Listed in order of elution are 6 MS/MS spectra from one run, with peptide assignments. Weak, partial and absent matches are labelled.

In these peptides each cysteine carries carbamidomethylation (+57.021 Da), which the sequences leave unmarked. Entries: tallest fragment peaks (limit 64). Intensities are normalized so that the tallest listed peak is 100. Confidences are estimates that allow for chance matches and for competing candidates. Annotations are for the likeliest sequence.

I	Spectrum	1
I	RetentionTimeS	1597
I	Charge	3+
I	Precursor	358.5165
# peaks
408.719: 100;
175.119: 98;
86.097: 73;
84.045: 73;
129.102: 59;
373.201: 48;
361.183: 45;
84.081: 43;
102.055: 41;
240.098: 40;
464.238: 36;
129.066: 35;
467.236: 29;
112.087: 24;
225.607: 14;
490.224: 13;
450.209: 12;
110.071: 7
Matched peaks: y1 175.119, y3 361.183, y4 490.224, y6++ 373.201, y7++ 408.719, b8++ 450.209, y8-NH3++ 464.238, b2-H2O 240.098, b4-H2O 467.236, a1 102.055, Imm-E-H2O 84.045, Imm-R-NH3 112.087
Match: EQARVEADR
Confidence in the match: fairly confident
Cleavages seen: 5 of 8
Neutral mass: 1072.528 Da
Residues the ladder does not order: E1-Q2, R4-V5, A7-D8

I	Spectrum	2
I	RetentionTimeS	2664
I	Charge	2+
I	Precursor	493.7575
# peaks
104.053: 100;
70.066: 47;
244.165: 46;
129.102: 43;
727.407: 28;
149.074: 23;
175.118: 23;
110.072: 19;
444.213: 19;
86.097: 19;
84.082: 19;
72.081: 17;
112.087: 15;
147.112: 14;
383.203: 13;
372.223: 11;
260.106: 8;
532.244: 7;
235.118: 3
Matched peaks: y1 147.112, y2 244.165, y4 372.223, y7 727.407, b2 260.106, y1-H2O 129.102, Imm-P 70.066, Imm-K-NH3 84.082, Imm-L/I 86.097, Imm-M 104.053
Match: MQNQIGAPK
Confidence in the match: fairly confident
Cleavages seen: 4 of 8
Neutral mass: 985.500 Da
Residues the ladder does not order: M1-Q2, N3-I5, G6-A7

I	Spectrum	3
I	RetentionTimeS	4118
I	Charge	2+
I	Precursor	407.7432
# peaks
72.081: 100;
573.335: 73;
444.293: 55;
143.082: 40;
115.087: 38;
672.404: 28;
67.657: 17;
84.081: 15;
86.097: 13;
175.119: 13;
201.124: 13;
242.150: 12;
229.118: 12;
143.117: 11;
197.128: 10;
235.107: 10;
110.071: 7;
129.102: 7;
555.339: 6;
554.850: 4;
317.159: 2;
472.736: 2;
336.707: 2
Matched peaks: y1 175.119, y4 444.293, y5 573.335, y6 672.404, y6++ 336.707, b2 143.082, b3 242.150, a2 115.087, internal VE-CO 201.124, internal VE 229.118, Imm-V 72.081, Imm-L/I 86.097
Match: AAVEGVLR
Confidence in the match: leaning
Neutral mass: 813.472 Da

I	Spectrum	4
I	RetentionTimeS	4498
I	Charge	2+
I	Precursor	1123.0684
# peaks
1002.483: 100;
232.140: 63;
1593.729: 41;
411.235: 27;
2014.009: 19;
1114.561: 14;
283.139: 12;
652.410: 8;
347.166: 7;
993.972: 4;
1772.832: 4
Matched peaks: no assignments
Match: none found
Neutral mass: 2244.122 Da

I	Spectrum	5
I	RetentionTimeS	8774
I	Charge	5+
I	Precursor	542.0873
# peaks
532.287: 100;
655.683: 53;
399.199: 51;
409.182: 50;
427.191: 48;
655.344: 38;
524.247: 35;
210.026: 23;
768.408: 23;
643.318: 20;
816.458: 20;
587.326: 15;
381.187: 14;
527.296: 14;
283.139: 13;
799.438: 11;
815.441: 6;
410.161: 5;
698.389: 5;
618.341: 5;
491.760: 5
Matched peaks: no assignments
Match: not identified
Neutral mass: 2705.400 Da

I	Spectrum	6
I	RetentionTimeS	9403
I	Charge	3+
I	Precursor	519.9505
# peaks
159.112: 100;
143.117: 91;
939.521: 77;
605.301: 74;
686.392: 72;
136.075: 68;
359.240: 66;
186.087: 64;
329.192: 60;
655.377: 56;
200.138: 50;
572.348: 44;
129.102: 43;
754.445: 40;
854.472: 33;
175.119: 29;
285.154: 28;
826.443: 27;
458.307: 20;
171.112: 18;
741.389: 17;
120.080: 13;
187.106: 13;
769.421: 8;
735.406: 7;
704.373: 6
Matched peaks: y1 175.119, y3 329.192, y5 605.301, y6 704.373, b2 171.112, b7 741.389, b8 854.472, a2 143.117, Imm-F 120.080
Match: LGDRDLALVFEPGR
Confidence in the match: tentative
Could also be: VGERDLALVFEPGR - doubtful
More than one peptide fits the precursor and some of the fragments.
Neutral mass: 1556.830 Da

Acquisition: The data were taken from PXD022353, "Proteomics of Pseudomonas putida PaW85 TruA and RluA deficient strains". The sample was sourced from Pseudomonas putida KT2440. Recorded for this sample: strain: PaW85 (KT2440 isogenic); material: whole cells; genotype: truA deletion; medium: M9 glucose + casamino acids; time: mid-log phase. The protease used was trypsin. The experiment used LTQ Orbitrap XL as its mass spectrometer.